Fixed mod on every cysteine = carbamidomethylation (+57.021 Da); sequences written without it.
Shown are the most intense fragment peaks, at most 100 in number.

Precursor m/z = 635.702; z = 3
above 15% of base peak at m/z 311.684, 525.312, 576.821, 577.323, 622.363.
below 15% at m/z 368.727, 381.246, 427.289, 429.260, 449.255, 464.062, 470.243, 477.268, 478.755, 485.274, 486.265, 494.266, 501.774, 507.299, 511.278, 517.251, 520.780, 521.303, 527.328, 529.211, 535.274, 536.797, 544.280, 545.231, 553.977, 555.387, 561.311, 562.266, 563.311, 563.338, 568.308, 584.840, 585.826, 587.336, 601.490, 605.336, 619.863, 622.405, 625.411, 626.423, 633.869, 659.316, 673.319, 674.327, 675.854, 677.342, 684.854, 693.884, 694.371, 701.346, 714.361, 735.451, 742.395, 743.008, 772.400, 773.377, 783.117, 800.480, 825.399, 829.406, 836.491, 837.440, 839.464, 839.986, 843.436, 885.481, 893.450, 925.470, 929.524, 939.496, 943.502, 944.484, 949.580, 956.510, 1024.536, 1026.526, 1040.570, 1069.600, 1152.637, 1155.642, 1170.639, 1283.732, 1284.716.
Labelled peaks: 525.31 y5; 622.36 y6 +P; 311.68 y6^2; 735.45 y7 +L; 836.49 y8 +T; 949.58 y9 +L; 839.46 y16^2; 772.40 b7; 885.48 b8 +L; 956.51 b9 +A; 478.76 b9^2; 1069.60 b10 +L; 1170.64 b11 +T; 585.83 b11^2; 1283.73 b12 +L; 605.34 y6-NH3; 939.50 b9-NH3; 470.24 b9-NH3^2; 1152.64 b11-H2O; 576.82 b11-H2O^2; 577.32 b11-NH3^2; 633.87 b12-NH3^2; 545.23 internal PFNGE
Best match: VKPFNGELALTLPPGPVR 0.90
PTMs: none; Formula: C89H145N23O23; Calculated monoisotopic mass: 1904.0884 Da; Cleavages seen: 8 of 17; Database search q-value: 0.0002; From protein: Minor tail protein (6, Q9B0B5); Position in protein: 41-58; Taxon: Mycobacterium phage; Neutral mass: 1904.084 Da

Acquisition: Organism(s): Mycobacterium phage Bxb1. The digesting enzyme was trypsin. Data acquired on timsTOF Pro 2.